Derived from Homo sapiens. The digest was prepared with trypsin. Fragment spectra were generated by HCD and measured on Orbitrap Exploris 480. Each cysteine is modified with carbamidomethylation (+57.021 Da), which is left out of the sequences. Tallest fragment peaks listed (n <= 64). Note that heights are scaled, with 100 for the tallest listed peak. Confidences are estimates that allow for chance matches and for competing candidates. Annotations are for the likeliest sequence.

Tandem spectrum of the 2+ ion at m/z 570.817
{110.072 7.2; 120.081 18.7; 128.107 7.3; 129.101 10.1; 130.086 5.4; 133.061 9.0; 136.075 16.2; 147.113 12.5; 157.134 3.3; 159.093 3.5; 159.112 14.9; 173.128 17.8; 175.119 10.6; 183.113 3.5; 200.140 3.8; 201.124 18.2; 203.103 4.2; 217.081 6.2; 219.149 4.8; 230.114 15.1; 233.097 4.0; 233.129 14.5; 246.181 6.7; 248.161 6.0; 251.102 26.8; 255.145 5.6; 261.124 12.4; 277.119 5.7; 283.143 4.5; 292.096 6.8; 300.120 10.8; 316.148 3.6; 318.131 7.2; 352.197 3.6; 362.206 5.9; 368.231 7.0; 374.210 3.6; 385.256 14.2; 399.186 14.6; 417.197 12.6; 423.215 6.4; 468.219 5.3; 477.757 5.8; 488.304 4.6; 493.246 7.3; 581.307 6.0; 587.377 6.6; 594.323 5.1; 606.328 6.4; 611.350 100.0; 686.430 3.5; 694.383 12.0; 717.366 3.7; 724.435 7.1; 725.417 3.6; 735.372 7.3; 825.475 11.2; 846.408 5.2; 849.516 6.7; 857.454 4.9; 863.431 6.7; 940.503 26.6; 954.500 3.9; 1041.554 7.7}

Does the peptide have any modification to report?
No, none.

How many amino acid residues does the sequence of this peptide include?
Length: 10 residues.

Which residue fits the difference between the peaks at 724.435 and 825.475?
Peak-to-peak difference 101.040; matches threonine (T), residue mass 101.048.

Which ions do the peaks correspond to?
175.12 y1 +R, 385.26 y3 +PL, 611.35 y5 +PE, 724.44 y6 +I, 825.48 y7 +T, 940.50 y8 +D, 1041.55 y9 +T, 201.12 b2 +VT, 316.15 b3 +D, 417.20 b4 +T, 368.23 y3-NH3, 594.32 y5-NH3, 183.11 b2-H2O, 399.19 b4-H2O, 173.13 a2, 217.08 TD internal, 300.12 TDT-H2O internal, 318.13 TDT internal

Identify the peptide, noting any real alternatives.
  VTDTIPEPLR | 99%

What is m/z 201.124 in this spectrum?
You are looking at b2 at m/z 201.124, which corresponds to the first 2 residues (VT), charge 1+.

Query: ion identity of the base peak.
Assignment for m/z 611.350: y5, i.e. the last 5 residues (PEPLR), charge 1+.

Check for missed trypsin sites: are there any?
Zero missed sites.

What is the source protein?
Lon protease homolog, mitochondrial (LONP1, P36776), residues 641 to 650.